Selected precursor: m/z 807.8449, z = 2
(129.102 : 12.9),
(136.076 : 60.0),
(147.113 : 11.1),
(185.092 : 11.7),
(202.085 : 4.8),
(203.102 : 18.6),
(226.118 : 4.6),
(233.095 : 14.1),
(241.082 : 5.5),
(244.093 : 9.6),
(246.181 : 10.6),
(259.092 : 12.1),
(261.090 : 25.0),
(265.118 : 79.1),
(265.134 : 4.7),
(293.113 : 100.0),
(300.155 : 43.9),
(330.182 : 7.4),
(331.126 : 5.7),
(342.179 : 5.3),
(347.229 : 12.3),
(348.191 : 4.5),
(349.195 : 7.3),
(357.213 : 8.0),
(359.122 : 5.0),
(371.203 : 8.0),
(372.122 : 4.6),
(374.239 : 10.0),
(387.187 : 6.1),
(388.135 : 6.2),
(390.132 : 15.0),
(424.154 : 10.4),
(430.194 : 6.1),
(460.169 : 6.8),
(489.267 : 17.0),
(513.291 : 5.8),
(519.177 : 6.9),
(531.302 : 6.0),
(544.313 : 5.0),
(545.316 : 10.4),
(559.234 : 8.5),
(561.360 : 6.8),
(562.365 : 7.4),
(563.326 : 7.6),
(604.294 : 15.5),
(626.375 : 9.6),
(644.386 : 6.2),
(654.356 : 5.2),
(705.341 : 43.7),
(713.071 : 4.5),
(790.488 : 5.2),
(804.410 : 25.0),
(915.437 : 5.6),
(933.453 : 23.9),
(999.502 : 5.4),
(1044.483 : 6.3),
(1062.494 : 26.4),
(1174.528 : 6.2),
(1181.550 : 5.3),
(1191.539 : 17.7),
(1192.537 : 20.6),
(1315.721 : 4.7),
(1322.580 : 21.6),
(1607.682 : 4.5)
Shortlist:
1. YEMEEEVTDDQVK | 0.99
Bonds covered: 11 of 12
Protein match: ATP synthase subunit gamma (A0A0F7SJ90)
Identified fragments:
(129.102 : 12.9) y1-H2O,
(136.076 : 60.0) immonium Y,
(147.113 : 11.1) y1,
(185.092 : 11.7) none,
(202.085 : 4.8) none,
(203.102 : 18.6) none,
(226.118 : 4.6) none,
(233.095 : 14.1) int(EM-CO),
(241.082 : 5.5) int(EE-H2O),
(244.093 : 9.6) int(DQ),
(246.181 : 10.6) y2,
(259.092 : 12.1) int(EE),
(261.090 : 25.0) int(EM),
(265.118 : 79.1) a2,
(265.134 : 4.7) none,
(293.113 : 100.0) b2,
(300.155 : 43.9) none,
(330.182 : 7.4) none,
(331.126 : 5.7) none,
(342.179 : 5.3) none,
(347.229 : 12.3) none,
(348.191 : 4.5) none,
(349.195 : 7.3) none,
(357.213 : 8.0) y3-NH3,
(359.122 : 5.0) int(DDQ),
(371.203 : 8.0) none,
(372.122 : 4.6) int(EME-H2O),
(374.239 : 10.0) y3,
(387.187 : 6.1) none,
(388.135 : 6.2) int(EEE),
(390.132 : 15.0) int(EME),
(424.154 : 10.4) b3,
(430.194 : 6.1) none,
(460.169 : 6.8) int(TDDQ),
(489.267 : 17.0) y4,
(513.291 : 5.8) none,
(519.177 : 6.9) int(EMEE),
(531.302 : 6.0) none,
(544.313 : 5.0) none,
(545.316 : 10.4) none,
(559.234 : 8.5) none,
(561.360 : 6.8) none,
(562.365 : 7.4) none,
(563.326 : 7.6) none,
(604.294 : 15.5) y5,
(626.375 : 9.6) none,
(644.386 : 6.2) none,
(654.356 : 5.2) none,
(705.341 : 43.7) y6,
(713.071 : 4.5) none,
(790.488 : 5.2) none,
(804.410 : 25.0) y7,
(915.437 : 5.6) y8-H2O,
(933.453 : 23.9) y8,
(999.502 : 5.4) none,
(1044.483 : 6.3) y9-H2O,
(1062.494 : 26.4) y9,
(1174.528 : 6.2) none,
(1181.550 : 5.3) none,
(1191.539 : 17.7) y10,
(1192.537 : 20.6) y10 isotope,
(1315.721 : 4.7) none,
(1322.580 : 21.6) y11,
(1607.682 : 4.5) none

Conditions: This sample is of Phaffia rhodozyma origin. Conditions of this sample: strain: CBS 6938; genotype: wild type; material: cells; time: 12 h culture; extract: K-ε-GG ubiquitin remnant peptide enrichment. For digestion, trypsin was used. The instrument in this experiment was Q Exactive HF-X; ions were fragmented by HCD.